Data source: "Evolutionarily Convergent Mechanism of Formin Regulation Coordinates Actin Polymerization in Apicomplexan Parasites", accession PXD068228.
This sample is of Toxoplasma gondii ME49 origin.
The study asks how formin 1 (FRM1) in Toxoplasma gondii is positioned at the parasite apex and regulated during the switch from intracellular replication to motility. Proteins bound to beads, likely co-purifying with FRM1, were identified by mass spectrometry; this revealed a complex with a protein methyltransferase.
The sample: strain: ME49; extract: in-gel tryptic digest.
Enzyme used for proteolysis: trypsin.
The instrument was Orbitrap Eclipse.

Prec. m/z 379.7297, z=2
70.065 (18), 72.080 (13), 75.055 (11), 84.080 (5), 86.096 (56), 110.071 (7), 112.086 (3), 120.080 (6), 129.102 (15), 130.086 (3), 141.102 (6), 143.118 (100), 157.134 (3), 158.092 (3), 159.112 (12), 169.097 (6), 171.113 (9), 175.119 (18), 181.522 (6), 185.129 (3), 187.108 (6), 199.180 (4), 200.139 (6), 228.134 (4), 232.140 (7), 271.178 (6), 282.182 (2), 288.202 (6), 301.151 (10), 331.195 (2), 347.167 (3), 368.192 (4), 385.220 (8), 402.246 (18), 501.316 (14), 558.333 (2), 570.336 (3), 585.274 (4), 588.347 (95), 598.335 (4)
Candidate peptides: {"GISVNLR": "99%"}
Modified residues: none | Formula: C32H59N11O10 | Calculated monoisotopic mass: 757.4446 Da | Precursor mass error: +0.3 ppm | Bonds covered: 5 of 6 | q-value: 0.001 | From protein: Uncharacterized protein (TGME49_315270, A0A125YNA3) | Organism: Toxoplasma gondii | Order not fixed by the main ion series: G1-I2
Interpreted peaks: 72.080 = V immonium; 86.096 = L/I immonium; 112.086 = R-NH3 immonium; 143.118 = a2; 158.092 = y1-NH3; 159.112 = internal-SV-CO; 169.097 = internal-SV-H2O; 171.113 = b2; 175.119 = y1; 187.108 = internal-SV; 200.139 = internal-NL-CO; 228.134 = internal-NL; 271.178 = y2-NH3; 288.202 = y2; 301.151 = internal-SVN; 385.220 = y3-NH3; 402.246 = y3; 501.316 = y4; 570.336 = y5-H2O; 588.347 = y5